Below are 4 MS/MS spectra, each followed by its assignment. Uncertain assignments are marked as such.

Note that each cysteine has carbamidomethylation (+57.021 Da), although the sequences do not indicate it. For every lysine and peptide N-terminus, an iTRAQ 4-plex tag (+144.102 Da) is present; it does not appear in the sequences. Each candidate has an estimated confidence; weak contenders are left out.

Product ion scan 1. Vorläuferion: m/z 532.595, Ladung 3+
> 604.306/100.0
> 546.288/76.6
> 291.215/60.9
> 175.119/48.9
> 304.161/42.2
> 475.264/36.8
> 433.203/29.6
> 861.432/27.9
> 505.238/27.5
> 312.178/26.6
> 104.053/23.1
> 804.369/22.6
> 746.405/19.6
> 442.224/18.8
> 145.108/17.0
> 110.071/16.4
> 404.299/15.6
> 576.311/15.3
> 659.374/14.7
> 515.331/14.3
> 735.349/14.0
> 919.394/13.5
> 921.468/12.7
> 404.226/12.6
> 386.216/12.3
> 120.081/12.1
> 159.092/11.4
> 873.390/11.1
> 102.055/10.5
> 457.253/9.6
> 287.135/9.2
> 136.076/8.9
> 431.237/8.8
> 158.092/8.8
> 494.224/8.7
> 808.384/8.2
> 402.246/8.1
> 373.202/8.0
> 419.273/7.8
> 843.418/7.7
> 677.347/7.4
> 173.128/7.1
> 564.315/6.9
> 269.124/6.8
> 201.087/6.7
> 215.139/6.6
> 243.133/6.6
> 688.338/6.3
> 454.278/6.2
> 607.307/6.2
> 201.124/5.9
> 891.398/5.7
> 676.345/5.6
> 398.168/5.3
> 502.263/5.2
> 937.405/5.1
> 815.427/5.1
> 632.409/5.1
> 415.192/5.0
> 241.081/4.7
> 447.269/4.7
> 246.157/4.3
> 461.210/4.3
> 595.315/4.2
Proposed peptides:
1. TGTAEMS[+27.9949]SILEER	80%
2. TGTAEMSS[+27.9949]ILEER	10%
These differ only in where the modification sits.
Fragment matches (top candidate):
102.055,imm. E
104.053,imm. M
145.108,cleaved tag
158.092,y_1-17
173.128,int. SI-28
175.119,y_1
201.087,int. AE
201.124,int. SI
215.139,int. LE-28
243.133,int. LE
246.157,b_1
287.135,y_2-17
304.161,y_2
386.216,b_3-18
404.226,b_3
415.192,y_3-18
433.203,y_3
447.269,a_4
457.253,b_4-18
475.264,b_4
546.288,y_4
576.311,a_5
604.306,b_5
659.374,y_5
735.349,b_6
746.405,y_6
843.418,y_7-18
861.432,y_7
919.394,b_8-18
937.405,b_8

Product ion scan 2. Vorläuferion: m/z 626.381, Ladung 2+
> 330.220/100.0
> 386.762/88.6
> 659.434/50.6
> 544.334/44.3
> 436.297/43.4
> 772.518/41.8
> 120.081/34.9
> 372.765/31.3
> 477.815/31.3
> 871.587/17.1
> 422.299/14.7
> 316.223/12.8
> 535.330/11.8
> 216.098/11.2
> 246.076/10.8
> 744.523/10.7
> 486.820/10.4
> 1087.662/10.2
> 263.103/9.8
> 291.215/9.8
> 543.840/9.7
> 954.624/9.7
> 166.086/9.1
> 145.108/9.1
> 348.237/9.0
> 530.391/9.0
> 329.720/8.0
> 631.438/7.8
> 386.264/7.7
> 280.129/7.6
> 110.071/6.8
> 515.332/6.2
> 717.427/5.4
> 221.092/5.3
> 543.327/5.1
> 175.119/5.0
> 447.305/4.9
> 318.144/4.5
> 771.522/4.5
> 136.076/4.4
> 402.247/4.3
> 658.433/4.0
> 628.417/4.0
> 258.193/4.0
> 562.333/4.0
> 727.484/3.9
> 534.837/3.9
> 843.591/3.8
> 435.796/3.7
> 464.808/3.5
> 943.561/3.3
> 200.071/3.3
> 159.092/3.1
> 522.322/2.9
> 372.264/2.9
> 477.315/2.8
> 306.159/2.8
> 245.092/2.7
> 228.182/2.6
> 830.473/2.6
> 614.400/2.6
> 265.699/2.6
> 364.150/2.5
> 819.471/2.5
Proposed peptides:
1. LKEIVTNF	99%
Fragment matches:
120.081,imm. F
145.108,cleaved tag
166.086,y_1
216.098,int. TN
258.193,b_1
263.103,y_2-17
280.129,y_2
364.150,y_3-17
386.762,b_4^2+
402.247,int. KE
436.297,b_5^2+
477.815,b_6-18^2+
486.820,b_6^2+
515.332,int. KEI
530.391,b_2
534.837,b_7-18^2+
535.330,b_7-17^2+
543.840,b_7^2+
614.400,int. KEIV
631.438,a_3
659.434,b_3
744.523,a_4
772.518,b_4
843.591,a_5
871.587,b_5
954.624,b_6-18

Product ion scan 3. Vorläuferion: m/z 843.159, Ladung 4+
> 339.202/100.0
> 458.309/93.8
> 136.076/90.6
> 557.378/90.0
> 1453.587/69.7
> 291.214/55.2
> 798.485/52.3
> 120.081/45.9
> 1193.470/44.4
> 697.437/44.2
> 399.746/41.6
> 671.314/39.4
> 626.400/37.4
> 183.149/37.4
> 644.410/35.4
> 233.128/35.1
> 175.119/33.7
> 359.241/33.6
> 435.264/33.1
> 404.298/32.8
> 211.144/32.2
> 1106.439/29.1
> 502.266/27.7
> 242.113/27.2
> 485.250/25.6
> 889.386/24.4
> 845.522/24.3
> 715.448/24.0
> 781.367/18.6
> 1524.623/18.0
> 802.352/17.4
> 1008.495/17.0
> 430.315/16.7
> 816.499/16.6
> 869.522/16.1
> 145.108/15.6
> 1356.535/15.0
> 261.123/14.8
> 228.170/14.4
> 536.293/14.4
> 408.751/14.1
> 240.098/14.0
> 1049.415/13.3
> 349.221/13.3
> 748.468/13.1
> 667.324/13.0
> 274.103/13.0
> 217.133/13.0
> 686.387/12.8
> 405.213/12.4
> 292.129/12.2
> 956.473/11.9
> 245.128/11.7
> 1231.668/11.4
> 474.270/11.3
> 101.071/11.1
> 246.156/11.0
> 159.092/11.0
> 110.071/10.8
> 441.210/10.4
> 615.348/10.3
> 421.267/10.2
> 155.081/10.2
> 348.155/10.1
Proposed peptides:
1. TIVVSATASDAAPLQYLAPYSGCSMGEYFR	99%
Fragment matches:
101.071,imm. Q
120.081,imm. F
136.076,imm. Y
145.108,cleaved tag
175.119,y_1
183.149,int. PL-28
211.144,int. PL
233.128,int. PY-28
246.156,b_1
261.123,int. PY
274.103,int. ASD
292.129,int. QY
339.202,int. PLQ
348.155,int. PYS
359.241,b_2
405.213,int. LQY
430.315,a_3
458.309,b_3
485.250,y_3
502.266,int. PLQY
557.378,b_4
615.348,int. PLQYL
626.400,b_5-18
644.410,b_5
671.314,y_5
686.387,int. PLQYLA
697.437,b_6-18
715.448,b_6
798.485,b_7-18
802.352,y_6
816.499,b_7
869.522,b_8-18
889.386,y_7
1049.415,y_8
1106.439,y_9
1193.470,y_10
1231.668,b_12
1356.535,y_11
1453.587,y_12
1524.623,y_13

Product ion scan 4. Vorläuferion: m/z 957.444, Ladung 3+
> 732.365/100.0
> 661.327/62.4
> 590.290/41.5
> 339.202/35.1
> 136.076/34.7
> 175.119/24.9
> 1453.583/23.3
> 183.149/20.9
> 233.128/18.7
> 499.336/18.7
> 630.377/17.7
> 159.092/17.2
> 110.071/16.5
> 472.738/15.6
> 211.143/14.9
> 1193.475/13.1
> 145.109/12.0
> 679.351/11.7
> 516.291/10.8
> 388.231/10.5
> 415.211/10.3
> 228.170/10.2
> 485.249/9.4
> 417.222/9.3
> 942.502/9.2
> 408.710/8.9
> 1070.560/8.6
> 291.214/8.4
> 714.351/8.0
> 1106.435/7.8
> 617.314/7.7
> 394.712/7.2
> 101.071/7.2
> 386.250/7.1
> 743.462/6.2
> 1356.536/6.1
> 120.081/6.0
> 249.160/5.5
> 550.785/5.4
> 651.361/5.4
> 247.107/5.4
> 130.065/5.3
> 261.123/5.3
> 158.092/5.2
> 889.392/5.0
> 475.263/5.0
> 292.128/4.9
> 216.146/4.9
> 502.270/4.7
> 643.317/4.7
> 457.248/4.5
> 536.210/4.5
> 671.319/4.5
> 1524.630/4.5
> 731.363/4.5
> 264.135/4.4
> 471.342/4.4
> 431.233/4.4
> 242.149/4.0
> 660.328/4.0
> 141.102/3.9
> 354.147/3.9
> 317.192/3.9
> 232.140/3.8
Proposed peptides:
1. ATASDAAPLQYLAPYSGCSMGEYFR	99%
Fragment matches:
101.071,imm. Q
120.081,imm. F
136.076,imm. Y
145.109,cleaved tag
158.092,y_1-17
175.119,y_1
183.149,int. PL-28
211.143,int. PL
216.146,b_1
233.128,int. PY-28
242.149,int. LQ
261.123,int. PY
264.135,int. QY-28
292.128,int. QY
317.192,b_2
339.202,int. PLQ
388.231,b_3
457.248,b_4-18
475.263,b_4
485.249,y_3
590.290,b_5
643.317,b_6-18
661.327,b_6
671.319,y_5
714.351,b_7-18
732.365,b_7
889.392,y_7
942.502,b_9
1070.560,b_10
1106.435,y_9
1193.475,y_10
1356.536,y_11
1453.583,y_12
1524.630,y_13

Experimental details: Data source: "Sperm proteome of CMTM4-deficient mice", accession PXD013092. Sample origin: Mus musculus. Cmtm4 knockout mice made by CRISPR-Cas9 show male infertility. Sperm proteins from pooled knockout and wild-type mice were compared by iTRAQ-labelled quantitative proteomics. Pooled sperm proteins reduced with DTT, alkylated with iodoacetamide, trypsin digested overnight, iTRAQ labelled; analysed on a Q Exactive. Digestion enzyme: trypsin. Acquisition was done on Q Exactive.